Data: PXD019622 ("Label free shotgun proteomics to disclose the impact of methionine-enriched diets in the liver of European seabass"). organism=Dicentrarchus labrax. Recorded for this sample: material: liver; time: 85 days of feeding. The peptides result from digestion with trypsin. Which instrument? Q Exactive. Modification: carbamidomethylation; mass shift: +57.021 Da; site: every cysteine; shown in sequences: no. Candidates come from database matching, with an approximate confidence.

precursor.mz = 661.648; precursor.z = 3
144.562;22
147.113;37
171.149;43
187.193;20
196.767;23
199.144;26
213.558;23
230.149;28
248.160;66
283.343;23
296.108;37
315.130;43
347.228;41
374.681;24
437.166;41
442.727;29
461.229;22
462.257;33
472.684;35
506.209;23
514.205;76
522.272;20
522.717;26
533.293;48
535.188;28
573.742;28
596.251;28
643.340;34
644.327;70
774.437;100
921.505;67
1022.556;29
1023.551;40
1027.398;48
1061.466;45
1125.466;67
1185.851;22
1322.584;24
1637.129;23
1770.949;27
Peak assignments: 147.113 y1, 230.149 y2-H2O, 248.160 y2, 315.130 int(QAD), 347.228 y3, 437.166 b8-NH3^2+, 462.257 y4, 472.684 b9-NH3^2+, 522.717 b10-H2O^2+, 533.293 y5, 535.188 b5-NH3, 596.251 b11-H2O^2+, 643.340 y6-H2O, 644.327 y6-NH3, 774.437 y7, 921.505 y8, 1022.556 y9, 1322.584 b12
Call: QDNGHHSNATFIQADVTK [secure, 99%]
Modifications: none
Calculated monoisotopic mass: 1981.9242 Da
Cleavages seen: 9 of 17
Source protein: phosphoethanolamine N-methyltransferase (pmt, A0A8C4GPJ6)
Residues: 86-103